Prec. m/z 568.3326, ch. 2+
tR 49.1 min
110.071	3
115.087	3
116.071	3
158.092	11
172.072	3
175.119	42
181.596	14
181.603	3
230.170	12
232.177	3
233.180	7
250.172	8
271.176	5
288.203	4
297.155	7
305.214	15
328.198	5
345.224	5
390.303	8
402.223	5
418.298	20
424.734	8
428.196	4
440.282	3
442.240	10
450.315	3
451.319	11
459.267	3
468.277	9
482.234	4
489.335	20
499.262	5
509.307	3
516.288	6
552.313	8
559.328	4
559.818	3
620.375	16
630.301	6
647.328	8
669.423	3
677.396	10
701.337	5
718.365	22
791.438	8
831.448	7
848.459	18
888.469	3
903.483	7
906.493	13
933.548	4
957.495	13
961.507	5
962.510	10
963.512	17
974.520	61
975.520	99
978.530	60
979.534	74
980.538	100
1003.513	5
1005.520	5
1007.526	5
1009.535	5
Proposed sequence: [TMTpro]-LAMGNGLR (confident, 99%)
Modifications: a TMTpro tag on the N-terminus
Error: +0.2 ppm
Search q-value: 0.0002
From protein: Long-chain fatty acid transport protein 5 (Slc27a5, Q4LDG0)
Location: 404-411
Taxon: Mus musculus
Observed mass: 1134.651 Da
Identified fragments:
y1-NH3+ 158.092
y1+ 175.119
y2-NH3+ 271.176
y2+ 288.203
intact tag 305.214
y3-NH3+ 328.198
y3+ 345.224
a1+ 390.303
b1+ 418.298
y4-NH3+ 442.240
y4+ 459.267
b2+ 489.335
y5-NH3+ 499.262
y5+ 516.288
precursor-H2O++ 559.328
precursor-NH3++ 559.818
b3+ 620.375
y6-NH3+ 630.301
y6+ 647.328
b4+ 677.396
y7-NH3+ 701.337
y7+ 718.365
b5+ 791.438
b6+ 848.459

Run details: The sample was prepared from Mus musculus. Sample conditions: material: liver; mixed channels: liver from 8 mouse strains (129S1/SvImJ, A/J, C57BL/6J, CAST/EiJ, NOD/ShiLtJ, NZO/HlLtJ, PWK/PhJ, WSB/EiJ). Proteins were proteolysed with trypsin. Recorded with HCD fragmentation (instrument: Orbitrap Eclipse).